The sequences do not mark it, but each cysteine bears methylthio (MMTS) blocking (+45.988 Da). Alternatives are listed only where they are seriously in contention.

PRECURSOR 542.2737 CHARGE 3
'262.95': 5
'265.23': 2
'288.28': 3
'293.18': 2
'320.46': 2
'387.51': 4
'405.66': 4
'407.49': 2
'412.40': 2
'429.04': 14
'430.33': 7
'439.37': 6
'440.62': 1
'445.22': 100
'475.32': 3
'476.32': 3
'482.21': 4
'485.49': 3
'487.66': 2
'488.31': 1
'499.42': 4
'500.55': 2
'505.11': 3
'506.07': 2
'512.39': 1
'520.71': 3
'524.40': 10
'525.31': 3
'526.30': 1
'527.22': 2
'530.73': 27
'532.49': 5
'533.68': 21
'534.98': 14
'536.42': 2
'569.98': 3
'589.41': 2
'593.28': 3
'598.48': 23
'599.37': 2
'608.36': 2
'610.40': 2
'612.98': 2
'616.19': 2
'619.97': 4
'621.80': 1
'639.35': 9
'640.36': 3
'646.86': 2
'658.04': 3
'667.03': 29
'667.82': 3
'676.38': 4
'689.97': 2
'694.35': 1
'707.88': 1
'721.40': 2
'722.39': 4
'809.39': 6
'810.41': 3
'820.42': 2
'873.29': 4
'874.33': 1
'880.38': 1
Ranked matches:
* YEHGESLGIN(deam)HVLR (confidence 98%)
Modifications: deamidation on N10
Elemental formula: C71H109N21O23
Matched intensity: 53%
Bond coverage: 9 of 13
From protein: Uncharacterized protein (BEMITA_LOCUS8091, A0A9P0AEW0)
Location: 67-80
Order not fixed by the main ion series: Y1-E2, E5-L7, L13-R14
Matched peaks: 288.28 y2, 293.18 b2, 430.33 b3, 445.22 y12+++, 524.40 y4, 525.31 y4 isotope, 569.98 y10++, 598.48 y11++, 619.97 b11++, 639.35 y5, 640.36 y5 isotope, 667.03 y12++, 809.39 y7, 810.41 y7 isotope, 873.29 b8, 874.33 b8 isotope

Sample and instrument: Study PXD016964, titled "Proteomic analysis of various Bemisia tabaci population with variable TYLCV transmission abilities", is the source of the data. The sample originates from Bemisia tabaci. Sample details: material: whole adult insects; medium: cotton seedlings. Protease for the digest: trypsin. What were the spectra measured on? LTQ Orbitrap Velos. The fragment scans are low resolution (about ±0.5 m/z).